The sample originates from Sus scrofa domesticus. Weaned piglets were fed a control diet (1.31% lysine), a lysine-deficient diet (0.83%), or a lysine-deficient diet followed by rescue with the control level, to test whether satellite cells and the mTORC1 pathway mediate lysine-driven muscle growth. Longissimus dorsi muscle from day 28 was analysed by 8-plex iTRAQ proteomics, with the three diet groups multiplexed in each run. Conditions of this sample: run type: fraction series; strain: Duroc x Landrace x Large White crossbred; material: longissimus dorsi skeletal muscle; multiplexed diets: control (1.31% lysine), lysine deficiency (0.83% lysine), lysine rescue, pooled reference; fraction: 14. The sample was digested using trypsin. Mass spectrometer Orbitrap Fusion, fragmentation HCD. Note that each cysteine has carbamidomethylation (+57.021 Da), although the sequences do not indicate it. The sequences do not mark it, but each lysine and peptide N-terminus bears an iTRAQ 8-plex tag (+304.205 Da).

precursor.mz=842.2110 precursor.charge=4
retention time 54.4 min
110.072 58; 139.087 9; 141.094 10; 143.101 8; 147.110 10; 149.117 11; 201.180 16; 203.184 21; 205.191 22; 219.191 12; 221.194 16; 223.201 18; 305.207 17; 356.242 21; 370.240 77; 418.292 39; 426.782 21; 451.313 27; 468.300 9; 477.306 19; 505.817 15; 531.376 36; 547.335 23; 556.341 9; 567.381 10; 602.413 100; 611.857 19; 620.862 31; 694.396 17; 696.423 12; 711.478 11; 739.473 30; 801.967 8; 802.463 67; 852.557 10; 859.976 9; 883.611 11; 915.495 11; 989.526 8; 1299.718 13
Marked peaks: y1 +K 451.313; y2 +K 883.611; y4^2+ +HL 567.381; y6^2+ +EE 696.423; y8^2+ +PD 802.463; y9^2+ +D 859.976; y11^2+ +MQ 989.526; b1 +I 418.292; b2 +L 531.376; b3 +A 602.413; b4 +H 739.473; b4^2+ 370.240; b5 +L 852.557; b5^2+ 426.782; b6^2+ +T 477.306; b7^2+ +G 505.817; b8^2+ +T 556.341; b9^2+ +E 620.862; b10^2+ +F 694.396; y10-17^2+ 915.495; b6-18^2+ 468.300; b8-18^2+ 547.335; b9-18^2+ 611.857; a4 711.478; immonium H 110.072
Call: ILAHLTGTEFMQDPDEEHLKK as its M+1 isotope - high
Modified residues: only the fixed ones
Formula: C129[13C]21H242N37[15N]3O44S
Calculated monoisotopic mass: 3363.8265 Da
Share of listed intensity explained: 76%
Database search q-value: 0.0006
Residues the ladder does not order: M11-Q12, P14-D15, H18-L19